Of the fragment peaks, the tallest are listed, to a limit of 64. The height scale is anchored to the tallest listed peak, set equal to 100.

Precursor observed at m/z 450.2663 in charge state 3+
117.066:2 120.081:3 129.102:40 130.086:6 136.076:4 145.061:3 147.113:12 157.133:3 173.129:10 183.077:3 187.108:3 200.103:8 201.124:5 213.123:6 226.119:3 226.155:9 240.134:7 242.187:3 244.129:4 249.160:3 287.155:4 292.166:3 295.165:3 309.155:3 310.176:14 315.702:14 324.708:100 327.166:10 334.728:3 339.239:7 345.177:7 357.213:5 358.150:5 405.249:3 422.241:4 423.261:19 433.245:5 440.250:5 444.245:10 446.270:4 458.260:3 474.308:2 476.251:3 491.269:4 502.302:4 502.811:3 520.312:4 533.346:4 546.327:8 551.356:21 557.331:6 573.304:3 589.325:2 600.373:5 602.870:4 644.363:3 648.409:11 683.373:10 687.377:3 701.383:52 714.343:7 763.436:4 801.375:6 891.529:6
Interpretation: GSLSIKDPKLYK
Conf.: high, 99%
Competing matches: nothing close
Mods: none | Precursor error: +0.6 ppm | Share of listed intensity explained: 78% | Bond coverage: 10 of 11 | Protein: Serine/threonine-protein kinase 10 (STK10, O94804) | Residues: 513-524 | Measured neutral mass: 1347.777 Da
Assigned peaks:
a2	117.07
y1-H2O	129.10
y1-NH3	130.09
Imm-Y	136.08
b2	145.06
y1	147.11
internal-SL-CO	173.13
internal-SL	201.12
internal-PK	226.16
b3-H2O	240.13
internal-IK	242.19
internal-KD	244.13
y2-H2O	292.17
y2	310.18
y5++	324.71
b4-H2O	327.17
internal-PKL	339.24
b4	345.18
internal-IKD	357.21
y3-H2O	405.25
y3	423.26
b5-H2O	440.25
internal-SIKD	444.25
y7++	446.27
b5	458.26
internal-PKLY	502.30
y8++	502.81
b10++	520.31
y4-H2O	533.35
y9++	546.33
y4	551.36
y10++	602.87
y5	648.41
b7-H2O	683.37
b7	701.38
y6	763.44
y7	891.53

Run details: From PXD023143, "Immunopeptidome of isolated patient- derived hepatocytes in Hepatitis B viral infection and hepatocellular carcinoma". The sample material stems from Homo sapiens. HLA-I immunoprecipitation from isolated hepatocytes; peptides eluted with 0.15% TFA, 10 kDa filtered, C18/HLB desalted; nanoLC (50 cm C18, 2 h gradient) on Orbitrap Fusion Lumos, positive mode, DDA with HCD fragmentation. Sample conditions: extract: HLA-I bound peptides (immunoprecipitation). No protease was added before measurement. Data were collected with HCD fragmentation on Orbitrap Fusion Lumos.